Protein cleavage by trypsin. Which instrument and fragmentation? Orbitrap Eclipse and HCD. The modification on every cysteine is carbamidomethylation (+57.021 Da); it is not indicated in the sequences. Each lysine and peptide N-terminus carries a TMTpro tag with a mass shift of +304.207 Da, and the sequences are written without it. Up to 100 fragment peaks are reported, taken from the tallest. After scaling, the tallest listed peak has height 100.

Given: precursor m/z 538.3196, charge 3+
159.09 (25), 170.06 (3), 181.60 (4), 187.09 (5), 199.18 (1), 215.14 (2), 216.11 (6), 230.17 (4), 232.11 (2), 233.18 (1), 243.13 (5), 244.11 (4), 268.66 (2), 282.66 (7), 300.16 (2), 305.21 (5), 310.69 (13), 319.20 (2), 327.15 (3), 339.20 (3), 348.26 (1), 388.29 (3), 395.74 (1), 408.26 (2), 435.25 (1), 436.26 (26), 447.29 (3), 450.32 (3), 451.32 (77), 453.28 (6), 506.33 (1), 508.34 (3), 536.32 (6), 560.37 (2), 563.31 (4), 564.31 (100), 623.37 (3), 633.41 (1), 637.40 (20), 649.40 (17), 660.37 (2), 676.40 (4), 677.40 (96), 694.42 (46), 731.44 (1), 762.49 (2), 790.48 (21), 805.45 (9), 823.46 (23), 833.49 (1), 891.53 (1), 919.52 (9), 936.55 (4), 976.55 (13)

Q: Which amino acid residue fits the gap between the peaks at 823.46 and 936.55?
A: Here the gap is 113.09, a match for leucine or isoleucine (L/I) with its residue mass of 113.08.

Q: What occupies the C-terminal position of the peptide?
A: K, lysine.

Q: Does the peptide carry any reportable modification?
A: No, there is none to report.

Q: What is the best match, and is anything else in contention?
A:
* MQILEGWK, 99%

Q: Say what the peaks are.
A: immonium W 159.09 | internal LE-CO 215.14 | internal GW-CO 216.11 | internal LE 243.13 | internal GW 244.11 | internal LEG 300.16 | intact tag 305.21 | y2-NH3²⁺ 310.69 | y2²⁺ 319.20 | y3-NH3²⁺ 339.20 | a1 408.26 | b1 436.26 | y1 451.32 | a2 536.32 | b2 564.31 | y2 637.40 | a3 649.40 | b3-NH3 660.37 | b3 677.40 | y3 694.42 | a4 762.49 | b4 790.48 | y4-H2O 805.45 | y4 823.46 | a5 891.53 | b5 919.52 | y5 936.55 | b6 976.55

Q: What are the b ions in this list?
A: b1, b2, b3, b4, b5 and b6.

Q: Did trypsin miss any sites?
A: Zero missed sites.

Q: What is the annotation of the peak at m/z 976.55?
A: m/z 976.55 is assigned as b6, that is, the first 6 residues (MQILEG), charge 1+.